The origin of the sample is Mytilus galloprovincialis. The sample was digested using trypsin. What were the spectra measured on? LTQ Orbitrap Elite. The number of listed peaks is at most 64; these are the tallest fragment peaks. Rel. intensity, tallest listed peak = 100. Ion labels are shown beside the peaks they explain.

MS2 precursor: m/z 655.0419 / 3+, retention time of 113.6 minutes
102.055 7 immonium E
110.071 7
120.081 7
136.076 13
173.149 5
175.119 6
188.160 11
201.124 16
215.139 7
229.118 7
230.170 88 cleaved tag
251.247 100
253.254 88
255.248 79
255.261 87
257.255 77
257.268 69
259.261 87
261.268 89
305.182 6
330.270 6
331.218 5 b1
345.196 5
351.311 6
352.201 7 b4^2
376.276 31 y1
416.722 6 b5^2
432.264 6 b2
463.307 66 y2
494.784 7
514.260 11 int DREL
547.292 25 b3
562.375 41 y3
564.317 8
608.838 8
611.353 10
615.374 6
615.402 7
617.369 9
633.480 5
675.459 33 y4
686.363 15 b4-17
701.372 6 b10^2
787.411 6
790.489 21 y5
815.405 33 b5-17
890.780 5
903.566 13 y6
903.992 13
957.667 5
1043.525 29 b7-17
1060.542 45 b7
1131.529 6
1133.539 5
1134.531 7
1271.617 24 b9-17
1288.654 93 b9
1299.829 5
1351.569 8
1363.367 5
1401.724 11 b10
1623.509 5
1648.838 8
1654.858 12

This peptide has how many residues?
13 residues long.

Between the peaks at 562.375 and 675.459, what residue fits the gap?
Here the gap is 113.084, a match for leucine or isoleucine (L/I) with its residue mass of 113.084.

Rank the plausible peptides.
(+229.16)-TTDRELDIDIVSK(+229.16)
Conf.: very strong
Competing matches: none

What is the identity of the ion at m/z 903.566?
The peak at m/z 903.566 is y6: the last 6 residues (IDIVSK), charge 1+.

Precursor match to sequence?
The error is 0.0 ppm, given a calculated m/z of 655.0419.

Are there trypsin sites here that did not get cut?
1, on the C-terminal side of R4.

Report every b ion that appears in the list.
b1, b2, b3, b4, b5, b7, b9 and b10.